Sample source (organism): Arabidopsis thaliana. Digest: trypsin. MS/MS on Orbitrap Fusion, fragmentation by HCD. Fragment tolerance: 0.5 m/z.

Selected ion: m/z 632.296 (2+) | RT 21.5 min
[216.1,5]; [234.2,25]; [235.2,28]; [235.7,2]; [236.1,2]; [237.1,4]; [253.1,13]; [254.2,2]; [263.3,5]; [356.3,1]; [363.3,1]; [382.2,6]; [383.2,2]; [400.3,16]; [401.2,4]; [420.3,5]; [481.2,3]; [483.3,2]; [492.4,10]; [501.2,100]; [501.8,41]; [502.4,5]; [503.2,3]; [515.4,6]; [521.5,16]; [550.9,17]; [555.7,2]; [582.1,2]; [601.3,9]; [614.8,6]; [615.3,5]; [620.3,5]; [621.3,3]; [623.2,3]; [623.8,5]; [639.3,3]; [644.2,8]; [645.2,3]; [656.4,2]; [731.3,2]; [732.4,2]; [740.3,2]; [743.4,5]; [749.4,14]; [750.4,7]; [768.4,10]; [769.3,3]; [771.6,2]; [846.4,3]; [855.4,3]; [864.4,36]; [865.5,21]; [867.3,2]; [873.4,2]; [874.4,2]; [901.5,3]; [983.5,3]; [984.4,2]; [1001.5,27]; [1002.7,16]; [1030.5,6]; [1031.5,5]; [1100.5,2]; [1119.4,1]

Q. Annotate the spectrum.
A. y_2 (234.2) | a_2 (235.2) | b_2 (263.3) | b_3-H2O (382.2) | b_3-H2O 13C (383.2) | b_3 (400.3) | b_3 13C (401.2) | y_4 (420.3) | y_9-H2O^2+ (492.4) | y_9^2+ (501.2) | b_4 (515.4) | y_5 (521.5) | y_10^2+ (550.9) | y_6 (620.3) | b_5 (644.2) | b_5 13C (645.2) | y_7-NH3 (732.4) | b_6 (743.4) | y_7 (749.4) | y_7 13C (750.4) | y_8-H2O (846.4) | y_8 (864.4) | y_8 13C (865.5) | b_8 (901.5) | y_9-H2O (983.5) | y_9 (1001.5) | b_9 (1030.5) | b_9 13C (1031.5)

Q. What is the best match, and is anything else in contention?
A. YVHDEVTGESK 99%

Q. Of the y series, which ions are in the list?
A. y2, y4, y5, y6, y7, y8, y9 and y10.

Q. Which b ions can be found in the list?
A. b2, b3, b4, b5, b6, b8 and b9.

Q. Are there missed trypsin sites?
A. No, none.

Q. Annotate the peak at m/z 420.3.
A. Peak m/z 420.3 -> y_4: the last 4 residues (GESK), charge 1+.